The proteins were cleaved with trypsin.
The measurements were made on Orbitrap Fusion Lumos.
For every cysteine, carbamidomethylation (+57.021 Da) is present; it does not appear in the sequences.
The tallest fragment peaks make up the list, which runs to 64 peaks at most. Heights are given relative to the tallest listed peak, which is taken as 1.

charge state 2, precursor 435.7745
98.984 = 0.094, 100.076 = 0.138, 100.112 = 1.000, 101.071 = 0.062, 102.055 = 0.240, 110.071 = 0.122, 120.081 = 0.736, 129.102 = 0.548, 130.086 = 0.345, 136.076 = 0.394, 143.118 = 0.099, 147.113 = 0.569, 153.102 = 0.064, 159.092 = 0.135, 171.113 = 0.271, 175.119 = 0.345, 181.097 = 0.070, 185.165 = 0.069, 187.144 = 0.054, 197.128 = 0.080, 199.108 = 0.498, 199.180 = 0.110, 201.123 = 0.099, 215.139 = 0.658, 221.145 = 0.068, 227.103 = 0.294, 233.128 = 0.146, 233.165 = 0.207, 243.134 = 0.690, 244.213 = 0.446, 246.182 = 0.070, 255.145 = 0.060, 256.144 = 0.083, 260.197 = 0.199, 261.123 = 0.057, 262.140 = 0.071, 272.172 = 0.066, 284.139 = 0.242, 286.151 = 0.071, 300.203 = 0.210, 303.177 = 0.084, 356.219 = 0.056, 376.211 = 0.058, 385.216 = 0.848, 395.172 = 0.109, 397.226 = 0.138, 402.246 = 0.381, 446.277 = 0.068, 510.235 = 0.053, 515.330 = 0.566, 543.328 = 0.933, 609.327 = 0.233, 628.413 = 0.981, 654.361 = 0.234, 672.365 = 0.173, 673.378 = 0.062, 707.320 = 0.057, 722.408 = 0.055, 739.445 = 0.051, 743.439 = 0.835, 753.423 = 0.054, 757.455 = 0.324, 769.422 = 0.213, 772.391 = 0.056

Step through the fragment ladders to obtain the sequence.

For the precursor at m/z 435.7745 in charge state 2+, the neutral mass is 869.534 Da.

y ladder, read from the C-terminal end, beginning with water plus a proton (19.018):
y1 175.119: +156.101 = R
y2 303.177: +128.058 = Q
y3 402.246: +99.069 = V
y4 515.330: +113.084 = L/I
y5 628.413: +113.083 = L/I
y6 757.455: +129.042 = E
Final y -> MH+: 113.09 = L/I

Start at 1.007 (a proton) and follow the b series from the N-terminus:
b2 243.134: +242.127 = perhaps E + L/I, or K + N (order unknown)
b3 356.219: +113.085 = L/I

Record: peptide LEIIVQR, matched; mass 869.533 Da, calculated. These steps cannot tell L from I.

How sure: confident
Fragment annotation: 101.071 Imm-Q | 102.055 Imm-E | 175.119 y1 | 215.139 a2 | 243.134 b2 | 286.151 y2-NH3 | 303.177 y2 | 356.219 b3 | 385.216 y3-NH3 | 402.246 y3 | 515.330 y4 | 628.413 y5 | 739.445 y6-H2O | 757.455 y6